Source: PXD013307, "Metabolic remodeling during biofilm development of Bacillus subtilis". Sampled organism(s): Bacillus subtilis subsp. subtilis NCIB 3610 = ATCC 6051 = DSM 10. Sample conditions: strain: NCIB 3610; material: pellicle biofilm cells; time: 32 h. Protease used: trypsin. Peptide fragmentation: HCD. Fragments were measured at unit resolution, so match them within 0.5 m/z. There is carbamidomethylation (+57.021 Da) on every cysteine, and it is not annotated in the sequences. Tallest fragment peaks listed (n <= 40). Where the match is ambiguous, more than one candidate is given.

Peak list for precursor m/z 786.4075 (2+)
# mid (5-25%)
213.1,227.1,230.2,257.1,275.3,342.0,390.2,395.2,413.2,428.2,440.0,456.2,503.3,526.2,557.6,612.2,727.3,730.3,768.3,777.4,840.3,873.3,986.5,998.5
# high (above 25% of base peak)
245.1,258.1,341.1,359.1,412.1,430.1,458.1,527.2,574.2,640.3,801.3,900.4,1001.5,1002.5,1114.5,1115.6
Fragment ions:
- 227.1: b_2-H2O
- 245.1: b_2
- 257.1: y_2-H2O
- 341.1: b_3-H2O
- 359.1: b_3
- 390.2: y_3
- 430.1: a_4
- 458.1: b_4
- 574.2: y_5
- 730.3: y_6
- 777.4: precursor-H2O 2+
- 801.3: y_7
- 900.4: y_8
- 998.5: b_9
- 1001.5: y_9
- 1002.5: y_9 iso1
- 1114.5: y_10
- 1115.6: y_10 iso1
Best candidate: EDNVLTVARPSDQK, almost certain
Modifications: none
Calculated monoisotopic mass: 1570.7951 Da
Error: +3.4 ppm
Share of listed intensity explained: 62%
Backbone bonds with an ion: 9 of 13
From protein: Large ribosomal subunit protein uL6 (rplF, P46898)
Protein's organism: Bacillus subtilis
Precursor neutral mass: 1570.800 Da
Peptide ends: one end was not made by the enzyme